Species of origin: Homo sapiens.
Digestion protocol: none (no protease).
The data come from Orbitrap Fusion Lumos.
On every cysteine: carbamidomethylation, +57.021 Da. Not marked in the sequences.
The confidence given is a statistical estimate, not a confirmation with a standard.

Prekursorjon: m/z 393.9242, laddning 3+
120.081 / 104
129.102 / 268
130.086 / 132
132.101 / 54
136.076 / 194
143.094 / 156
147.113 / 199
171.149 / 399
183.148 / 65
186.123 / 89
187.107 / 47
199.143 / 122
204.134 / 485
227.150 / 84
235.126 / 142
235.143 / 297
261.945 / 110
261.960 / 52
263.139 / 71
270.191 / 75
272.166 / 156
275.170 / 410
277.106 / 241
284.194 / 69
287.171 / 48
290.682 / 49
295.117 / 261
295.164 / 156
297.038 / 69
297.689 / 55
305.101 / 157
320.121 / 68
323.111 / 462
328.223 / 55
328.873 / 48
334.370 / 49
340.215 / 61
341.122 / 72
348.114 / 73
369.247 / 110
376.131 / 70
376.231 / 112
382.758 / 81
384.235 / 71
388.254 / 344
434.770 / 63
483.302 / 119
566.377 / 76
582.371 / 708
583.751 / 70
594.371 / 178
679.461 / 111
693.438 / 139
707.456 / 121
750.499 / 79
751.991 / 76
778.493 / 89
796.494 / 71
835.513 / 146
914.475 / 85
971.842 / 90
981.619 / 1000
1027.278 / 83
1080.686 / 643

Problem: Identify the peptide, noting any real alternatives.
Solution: VVLRNPLIAGK (confidence 99%)

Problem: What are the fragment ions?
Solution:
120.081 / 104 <n/a>
129.102 / 268 <y1-H2O>
130.086 / 132 <y1-NH3>
132.101 / 54 <n/a>
136.076 / 194 <n/a>
143.094 / 156 <n/a>
147.113 / 199 <y1>
171.149 / 399 <a2>
183.148 / 65 <n/a>
186.123 / 89 <y2-H2O>
187.107 / 47 <y2-NH3>
199.143 / 122 <b2>
204.134 / 485 <y2>
227.150 / 84 <n/a>
235.126 / 142 <n/a>
235.143 / 297 <n/a>
261.945 / 110 <n/a>
261.960 / 52 <n/a>
263.139 / 71 <n/a>
270.191 / 75 <int LR>
272.166 / 156 <n/a>
275.170 / 410 <y3>
277.106 / 241 <n/a>
284.194 / 69 <n/a>
287.171 / 48 <n/a>
290.682 / 49 <n/a>
295.117 / 261 <n/a>
295.164 / 156 <n/a>
297.038 / 69 <n/a>
297.689 / 55 <n/a>
305.101 / 157 <n/a>
320.121 / 68 <n/a>
323.111 / 462 <n/a>
328.223 / 55 <n/a>
328.873 / 48 <n/a>
334.370 / 49 <n/a>
340.215 / 61 <b6^2>
341.122 / 72 <n/a>
348.114 / 73 <n/a>
369.247 / 110 <n/a>
376.131 / 70 <n/a>
376.231 / 112 <n/a>
382.758 / 81 <n/a>
384.235 / 71 <int LRN>
388.254 / 344 <y4>
434.770 / 63 <y8^2>
483.302 / 119 <int VLRN>
566.377 / 76 <n/a>
582.371 / 708 <b5>
583.751 / 70 <n/a>
594.371 / 178 <n/a>
679.461 / 111 <n/a>
693.438 / 139 <n/a>
707.456 / 121 <n/a>
750.499 / 79 <n/a>
751.991 / 76 <n/a>
778.493 / 89 <n/a>
796.494 / 71 <n/a>
835.513 / 146 <n/a>
914.475 / 85 <n/a>
971.842 / 90 <n/a>
981.619 / 1000 <y9>
1027.278 / 83 <n/a>
1080.686 / 643 <y10>

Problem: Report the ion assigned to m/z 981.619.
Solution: The signal at m/z 981.619 is annotated y9: the last 9 residues (LRNPLIAGK), charge 1+.